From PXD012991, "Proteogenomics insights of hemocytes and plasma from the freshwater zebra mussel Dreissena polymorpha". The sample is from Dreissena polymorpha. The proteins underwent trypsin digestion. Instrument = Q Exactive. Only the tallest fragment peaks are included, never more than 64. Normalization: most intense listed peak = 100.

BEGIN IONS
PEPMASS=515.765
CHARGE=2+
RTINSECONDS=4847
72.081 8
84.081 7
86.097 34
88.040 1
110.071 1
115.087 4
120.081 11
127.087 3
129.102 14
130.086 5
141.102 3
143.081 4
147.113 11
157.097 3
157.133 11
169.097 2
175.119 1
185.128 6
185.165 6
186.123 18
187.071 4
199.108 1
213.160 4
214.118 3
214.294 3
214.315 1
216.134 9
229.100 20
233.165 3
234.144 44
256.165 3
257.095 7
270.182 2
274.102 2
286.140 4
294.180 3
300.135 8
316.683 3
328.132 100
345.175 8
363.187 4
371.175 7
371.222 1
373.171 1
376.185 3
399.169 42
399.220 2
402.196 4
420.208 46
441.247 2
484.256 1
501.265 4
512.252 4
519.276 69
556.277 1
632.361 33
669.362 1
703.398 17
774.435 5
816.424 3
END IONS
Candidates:
  C[Pyro-carbamidomethyl]LAAIVGESK 75%
Neutral mass: 1029.515 Da
Fragment matches: 147.113 is y1+, 234.144 is y2+, 363.187 is y3+, 420.208 is y4+, 519.276 is y5+, 632.361 is y6+, 316.683 is y6++, 703.398 is y7+, 774.435 is y8+, 257.095 is b2+, 328.132 is b3+, 399.169 is b4+, 512.252 is b5+, 129.102 is y1-H2O+, 130.086 is y1-NH3+, 216.134 is y2-H2O+, 345.175 is y3-H2O+, 402.196 is y4-H2O+, 501.265 is y5-H2O+, 229.100 is a2+, 300.135 is a3+, 371.175 is a4+, 484.256 is a5+, 115.087 is internal-AA-CO, 143.081 is internal-AA, 157.097 is internal-VG, 157.133 is internal-LA-CO, 185.128 is internal-LA, 185.165 is internal-IV-CO, 187.071 is internal-GE, 213.160 is internal-IV, 256.165 is internal-LAA, 270.182 is internal-IVG, 274.102 is internal-GES, 286.140 is internal-VGE, 373.171 is internal-VGES, 399.220 is internal-IVGE, 72.081 is V immonium, 84.081 is K-NH3 immonium, 86.097 is L/I immonium